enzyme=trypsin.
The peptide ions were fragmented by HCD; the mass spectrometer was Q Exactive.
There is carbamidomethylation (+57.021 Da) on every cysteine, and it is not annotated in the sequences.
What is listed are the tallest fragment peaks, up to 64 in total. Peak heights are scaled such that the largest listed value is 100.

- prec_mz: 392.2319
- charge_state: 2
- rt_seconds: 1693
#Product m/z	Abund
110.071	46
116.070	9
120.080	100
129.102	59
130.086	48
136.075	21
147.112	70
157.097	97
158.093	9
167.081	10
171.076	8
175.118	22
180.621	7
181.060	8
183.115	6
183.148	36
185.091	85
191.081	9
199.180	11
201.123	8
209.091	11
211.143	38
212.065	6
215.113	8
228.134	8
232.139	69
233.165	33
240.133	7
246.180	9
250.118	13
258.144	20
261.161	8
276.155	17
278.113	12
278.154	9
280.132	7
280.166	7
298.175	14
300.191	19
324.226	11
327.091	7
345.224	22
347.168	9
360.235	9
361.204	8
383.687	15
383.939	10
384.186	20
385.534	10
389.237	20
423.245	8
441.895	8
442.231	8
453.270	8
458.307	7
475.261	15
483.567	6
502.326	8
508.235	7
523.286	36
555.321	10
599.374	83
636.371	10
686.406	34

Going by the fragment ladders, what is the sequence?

Precursor: m/z 392.2319; charge: 2+; neutral mass: 782.449 Da.

y-ion ladder, read starting at the C-terminus, from H2O plus a proton (19.018):
y1 147.112: +128.094 = K
y2 276.155: +129.043 = E
y3 389.237: +113.082 = L/I
y4 502.326: +113.089 = L/I
y5 599.374: +97.048 = P
y6 686.406: +87.032 = S
Interval from the last y ion to the full peptide (MH+): 97.05 = P

The peptide comes out as PSPLLEK, calculated mass 782.454 Da. These steps cannot tell L from I.

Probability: 99%
Peak identities: {"129.102": "y1-18", "130.086": "y1-17", "147.112": "y1", "157.097": "a2", "167.081": "b2-18", "185.091": "b2", "258.144": "y2-18", "276.155": "y2", "280.166": "int(SPL-18)", "298.175": "int(SPL)", "300.191": "y5^2", "324.226": "int(PLL)", "389.237": "y3", "453.270": "int(PLLE)", "502.326": "y4", "599.374": "y5", "686.406": "y6"}